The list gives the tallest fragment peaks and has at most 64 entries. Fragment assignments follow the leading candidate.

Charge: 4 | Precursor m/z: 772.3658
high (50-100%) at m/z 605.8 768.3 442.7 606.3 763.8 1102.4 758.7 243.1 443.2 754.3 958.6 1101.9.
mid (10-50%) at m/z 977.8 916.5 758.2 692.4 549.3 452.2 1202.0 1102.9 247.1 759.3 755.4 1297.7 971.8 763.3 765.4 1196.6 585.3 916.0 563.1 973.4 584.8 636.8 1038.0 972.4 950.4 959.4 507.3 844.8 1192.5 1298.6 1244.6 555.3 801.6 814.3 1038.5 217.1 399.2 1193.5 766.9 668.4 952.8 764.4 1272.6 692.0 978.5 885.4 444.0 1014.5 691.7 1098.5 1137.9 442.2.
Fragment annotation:
765.4,y_12^2
605.8,y_14^3
972.4,y_15^2
916.0,y_22^3
958.6,y_23^3
814.3,b_7
885.4,b_8
1014.5,b_9
1272.6,b_11
1102.4,b_18^2
1137.9,b_19^2
442.2,y_3-NH3
555.3,y_4-NH3
668.4,y_5-NH3 or b_6-NH3
758.7,y_18^3 or b_19^3
801.6,y_19^3 or b_20^3
1202.0,y_19^2 or b_20^2
Proposed peptides:
  GRQSQQEAEEEEREEEEEAQIIQRR | near certain
Calculated mass: 3085.4297 Da
Explained intensity: 27%
Protein match: Something about silencing protein 10 (UTP3, Q9NQZ2)
Species: Homo sapiens
Order not shown by the fragments: G1-R2, S4-E7, E12-R13, Q20-R25

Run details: Source organism: Homo sapiens. Conditions of this sample: strain: HEK293A; material: cells; genotype: co-transfected NTD-RRP1B and CTD-PP1g split TurboID; treatment: biotin labeling; time: 4 h biotin labeling; extract: streptavidin affinity purification, on-bead digestion. The proteins were cleaved with trypsin. Instrument and fragmentation method: LTQ Orbitrap, HCD. Fragment m/z values are accurate only to about 0.5.